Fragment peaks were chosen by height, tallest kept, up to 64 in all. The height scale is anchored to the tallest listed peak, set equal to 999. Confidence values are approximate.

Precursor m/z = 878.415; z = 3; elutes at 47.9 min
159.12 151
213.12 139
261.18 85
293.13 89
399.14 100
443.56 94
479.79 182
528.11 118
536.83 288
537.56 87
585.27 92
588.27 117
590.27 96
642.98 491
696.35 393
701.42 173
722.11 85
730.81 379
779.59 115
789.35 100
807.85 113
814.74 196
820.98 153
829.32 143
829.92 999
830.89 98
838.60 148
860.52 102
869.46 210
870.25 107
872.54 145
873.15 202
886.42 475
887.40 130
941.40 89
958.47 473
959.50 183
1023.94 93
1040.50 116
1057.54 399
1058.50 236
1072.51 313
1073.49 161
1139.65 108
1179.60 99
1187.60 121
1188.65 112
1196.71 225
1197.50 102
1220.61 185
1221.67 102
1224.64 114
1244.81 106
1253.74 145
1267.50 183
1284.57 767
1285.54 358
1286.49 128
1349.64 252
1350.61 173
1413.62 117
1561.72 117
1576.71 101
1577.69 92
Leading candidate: KLNECLQEVYEPDWPGRDEANK 0.99
Modifications: none | Formula: C114H173N31O39S | Calculated mass: 2632.2228 Da | Bonds covered: 12 of 21 | Protein match: Myc box-dependent-interacting protein 1 (BIN1, O00499) | Organism: Homo sapiens | Measured neutral mass: 2632.223 Da | Residues the ladder does not order: K1-L2, E4-C5, Q7-E8, P12-D13, G16-A20, N21-K22
Identified fragments:
159.12 151 immonium W
213.12 139 ?
261.18 85 y2
293.13 89 ?
399.14 100 ?
443.56 94 ?
479.79 182 b8^2+
528.11 118 ?
536.83 288 y9^2+
537.56 87 ?
585.27 92 ?
588.27 117 b5
590.27 96 ?
642.98 491 y11^2+
696.35 393 ?
701.42 173 b6
722.11 85 ?
730.81 379 ?
779.59 115 ?
789.35 100 y7
807.85 113 ?
814.74 196 ?
820.98 153 ?
829.32 143 ?
829.92 999 ?
830.89 98 ?
838.60 148 y14^2+
860.52 102 ?
869.46 210 y8-NH3
870.25 107 ?
872.54 145 precursor-H2O^3+
873.15 202 ?
886.42 475 y8
887.40 130 y8 isotope
941.40 89 b8-NH3
958.47 473 b8
959.50 183 b8 isotope
1023.94 93 y17^2+
1040.50 116 b9-NH3
1057.54 399 b9
1058.50 236 b9 isotope
1072.51 313 y9
1073.49 161 y9 isotope
1139.65 108 y19^2+
1179.60 99 ?
1187.60 121 ?
1188.65 112 ?
1196.71 225 y20^2+
1197.50 102 ?
1220.61 185 b10
1221.67 102 b10 isotope
1224.64 114 ?
1244.81 106 ?
1253.74 145 ?
1267.50 183 ?
1284.57 767 y11
1285.54 358 y11 isotope
1286.49 128 ?
1349.64 252 b11
1350.61 173 b11 isotope
1413.62 117 y12
1561.72 117 b13
1576.71 101 y13
1577.69 92 y13 isotope

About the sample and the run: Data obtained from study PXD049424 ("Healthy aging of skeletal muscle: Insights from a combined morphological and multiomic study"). The sample was sourced from Homo sapiens. Cryosections lysed in SDS buffer with sonication, reduced (TCEP), alkylated (IAA), S-Trap trypsin digestion; nano-LC C18 120 min gradient, DIA acquisition on Orbitrap with iRT standards; MaxQuant library-based LFQ. Recorded for this sample: material: skeletal muscle biopsy; clinical group: healthy (no neuromuscular disorder); extract: whole tissue protein lysate, tryptic digest. Peptides were generated by digestion with trypsin. The fragmentation method was HCD, and the measurements were made on Orbitrap Fusion Lumos. The fragment scans are low resolution (about ±0.5 m/z).